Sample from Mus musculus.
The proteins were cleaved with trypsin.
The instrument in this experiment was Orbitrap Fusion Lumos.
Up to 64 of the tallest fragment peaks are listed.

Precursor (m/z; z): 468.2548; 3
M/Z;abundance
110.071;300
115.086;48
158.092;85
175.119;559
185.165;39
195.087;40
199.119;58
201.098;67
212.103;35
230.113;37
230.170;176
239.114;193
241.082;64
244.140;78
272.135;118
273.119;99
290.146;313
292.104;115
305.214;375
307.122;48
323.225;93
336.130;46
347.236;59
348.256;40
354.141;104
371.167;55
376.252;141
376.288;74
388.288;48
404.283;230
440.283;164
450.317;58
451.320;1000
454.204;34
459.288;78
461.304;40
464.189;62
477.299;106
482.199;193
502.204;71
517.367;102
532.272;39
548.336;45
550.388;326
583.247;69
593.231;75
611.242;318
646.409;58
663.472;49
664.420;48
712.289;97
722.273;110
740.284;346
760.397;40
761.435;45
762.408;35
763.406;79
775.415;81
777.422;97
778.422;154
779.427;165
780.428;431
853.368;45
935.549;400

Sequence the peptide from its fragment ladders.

Taking the precursor at m/z 468.2548 with its charge of 3+, we get a neutral mass of 1401.743 Da.

y ions, from the C-terminus, starting at water plus a proton (19.018):
y1 451.320: +432.302 = K(+304.21)
y2 550.388: +99.068 = V
y3 663.472: +113.084 = L/I
From the end of the y ladder to the whole peptide (MH+): 739.28 = residues not identified by this step

With a proton (1.007) as the starting point, the b ladder from the N-terminus reads:
b2 239.114: +238.107 = a gap consistent with H + T
b3 354.141: +115.027 = D
b4 482.199: +128.058 = Q
b5 611.242: +129.043 = E
b6 740.284: +129.042 = E
b7 853.368: +113.084 = L/I
From the last b ion up to MH+ less water: 531.37 = a gap consistent with K(+304.21) + V

Combined: <238.107>DQEELVK(tmtpro). These steps give only the mass of each gap. Each L may be isoleucine.

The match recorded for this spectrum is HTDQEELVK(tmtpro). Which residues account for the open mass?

Gap 238.107 -> HT (238.107)
Peptide mass: 1401.742 Da (calculated).

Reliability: 99%
Ions assigned:
imm(H): 110.071
b2: 239.114
whole tag: 305.214
b3-H2O: 336.130
b3: 354.141
y1: 451.320
a4: 454.204
b4-H2O: 464.189
b4: 482.199
y2: 550.388
a5: 583.247
b5-H2O: 593.231
b5: 611.242
y3: 663.472
a6: 712.289
b6-H2O: 722.273
b6: 740.284
b7: 853.368